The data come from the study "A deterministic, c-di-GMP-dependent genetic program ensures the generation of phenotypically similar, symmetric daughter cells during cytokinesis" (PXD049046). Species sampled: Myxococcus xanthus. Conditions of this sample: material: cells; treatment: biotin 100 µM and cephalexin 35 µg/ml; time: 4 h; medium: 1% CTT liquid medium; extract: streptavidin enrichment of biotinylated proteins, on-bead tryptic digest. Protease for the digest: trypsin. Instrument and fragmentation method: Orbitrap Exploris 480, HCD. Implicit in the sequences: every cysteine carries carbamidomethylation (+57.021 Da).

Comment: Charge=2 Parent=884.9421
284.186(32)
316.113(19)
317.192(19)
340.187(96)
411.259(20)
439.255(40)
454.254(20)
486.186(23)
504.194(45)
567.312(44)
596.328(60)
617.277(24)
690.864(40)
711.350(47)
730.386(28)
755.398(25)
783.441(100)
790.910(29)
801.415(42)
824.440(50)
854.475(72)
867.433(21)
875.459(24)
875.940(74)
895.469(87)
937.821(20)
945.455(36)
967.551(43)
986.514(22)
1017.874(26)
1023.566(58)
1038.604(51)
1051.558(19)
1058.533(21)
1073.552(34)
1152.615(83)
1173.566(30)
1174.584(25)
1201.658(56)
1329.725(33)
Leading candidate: STAEDIEKALDAAHAAR [99%]
Formula: C73H121N23O28
Calculated mass: 1767.8751 Da
Error: -3.1 ppm
Explained intensity: 48%
Bond coverage: 12 of 16
Precursor neutral mass: 1767.870 Da
Order not fixed by the main ion series: S1-T2, A15-R17
Fragment ions:
284.186(32) <?>
316.113(19) <int. AED>
317.192(19) <y3>
340.187(96) <?>
411.259(20) <?>
439.255(40) <?>
454.254(20) <y4>
486.186(23) <b5-H2O>
504.194(45) <b5>
567.312(44) <?>
596.328(60) <y6>
617.277(24) <b6>
690.864(40) <y13++>
711.350(47) <y7>
730.386(28) <?>
755.398(25) <y14++>
783.441(100) <?>
790.910(29) <y15++>
801.415(42) <?>
824.440(50) <y8>
854.475(72) <?>
867.433(21) <?>
875.459(24) <?>
875.940(74) <precursor-H2O++>
895.469(87) <y9>
937.821(20) <?>
945.455(36) <b9>
967.551(43) <?>
986.514(22) <?>
1017.874(26) <?>
1023.566(58) <y10>
1038.604(51) <?>
1051.558(19) <?>
1058.533(21) <b10>
1073.552(34) <?>
1152.615(83) <y11>
1173.566(30) <b11>
1174.584(25) <?>
1201.658(56) <?>
1329.725(33) <?>